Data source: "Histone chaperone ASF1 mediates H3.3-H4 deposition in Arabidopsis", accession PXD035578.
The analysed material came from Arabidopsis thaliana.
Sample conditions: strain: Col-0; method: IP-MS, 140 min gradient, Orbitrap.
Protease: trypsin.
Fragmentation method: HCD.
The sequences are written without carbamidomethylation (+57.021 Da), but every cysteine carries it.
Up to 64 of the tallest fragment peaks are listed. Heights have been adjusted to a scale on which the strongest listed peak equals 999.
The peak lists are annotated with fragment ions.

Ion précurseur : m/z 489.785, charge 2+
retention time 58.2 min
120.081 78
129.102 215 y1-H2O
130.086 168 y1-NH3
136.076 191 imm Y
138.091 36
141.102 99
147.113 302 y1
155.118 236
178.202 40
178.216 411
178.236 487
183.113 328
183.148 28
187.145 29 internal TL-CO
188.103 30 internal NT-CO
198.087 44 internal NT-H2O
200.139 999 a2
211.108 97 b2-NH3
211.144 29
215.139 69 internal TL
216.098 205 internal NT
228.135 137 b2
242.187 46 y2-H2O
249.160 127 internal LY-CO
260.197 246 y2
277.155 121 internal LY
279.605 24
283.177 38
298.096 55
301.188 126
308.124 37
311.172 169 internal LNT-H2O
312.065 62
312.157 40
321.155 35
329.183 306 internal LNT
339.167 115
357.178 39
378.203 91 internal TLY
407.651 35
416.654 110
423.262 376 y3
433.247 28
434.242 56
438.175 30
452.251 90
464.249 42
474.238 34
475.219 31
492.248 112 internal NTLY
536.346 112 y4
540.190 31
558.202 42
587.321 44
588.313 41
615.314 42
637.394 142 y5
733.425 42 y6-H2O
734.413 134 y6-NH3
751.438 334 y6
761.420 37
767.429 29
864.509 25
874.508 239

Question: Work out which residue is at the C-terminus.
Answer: Lysine, i.e. K.

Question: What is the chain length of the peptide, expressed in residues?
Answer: Residues: 8.

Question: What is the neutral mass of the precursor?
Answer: 977.555 Da [(m/z − 1.00728) × 2].

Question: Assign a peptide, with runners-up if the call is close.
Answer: {"NLNTLYLK": 0.99}

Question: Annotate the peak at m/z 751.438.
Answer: Peak m/z 751.438 -> y6: the last 6 residues (NTLYLK), charge 1+.

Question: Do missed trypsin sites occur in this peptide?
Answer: No missed sites.